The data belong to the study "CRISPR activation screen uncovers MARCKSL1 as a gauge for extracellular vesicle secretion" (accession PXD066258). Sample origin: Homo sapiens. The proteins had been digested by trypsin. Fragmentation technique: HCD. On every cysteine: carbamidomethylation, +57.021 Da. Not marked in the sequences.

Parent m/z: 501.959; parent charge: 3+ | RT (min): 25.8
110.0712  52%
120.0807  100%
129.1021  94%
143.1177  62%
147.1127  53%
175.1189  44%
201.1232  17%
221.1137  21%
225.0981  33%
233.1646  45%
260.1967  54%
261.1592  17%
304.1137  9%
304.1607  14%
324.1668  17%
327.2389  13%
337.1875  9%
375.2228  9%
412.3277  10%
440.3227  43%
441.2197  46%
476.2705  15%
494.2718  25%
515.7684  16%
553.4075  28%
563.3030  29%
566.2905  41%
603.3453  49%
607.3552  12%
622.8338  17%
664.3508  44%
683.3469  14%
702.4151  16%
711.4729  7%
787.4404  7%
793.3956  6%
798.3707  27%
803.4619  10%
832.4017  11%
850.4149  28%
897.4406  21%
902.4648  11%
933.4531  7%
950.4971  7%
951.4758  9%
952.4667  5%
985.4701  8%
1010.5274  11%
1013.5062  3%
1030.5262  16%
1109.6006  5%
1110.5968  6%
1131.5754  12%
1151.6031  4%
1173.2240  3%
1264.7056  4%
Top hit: KVVLLTGETSTDLK - almost certain, 99%
Share of listed intensity explained: 38% | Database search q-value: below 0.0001
Peak labels:
147.1127 → y1+ +K
260.1967 → y2+ +L
375.2228 → y3+ +D
476.2705 → y4+ +T
563.3030 → y5+ +S
664.3508 → y6+ +T
793.3956 → y7+ +E
850.4149 → y8+ +G
327.2389 → b3+ +KVV
440.3227 → b4+ +L
553.4075 → b5+ +L
711.4729 → b7+ +TG
622.8338 → b12++
129.1021 → y1-H2O+
324.1668 → y6-NH3++
832.4017 → y8-H2O+
933.4531 → y9-H2O+
412.3277 → a4+
304.1137 → internal STD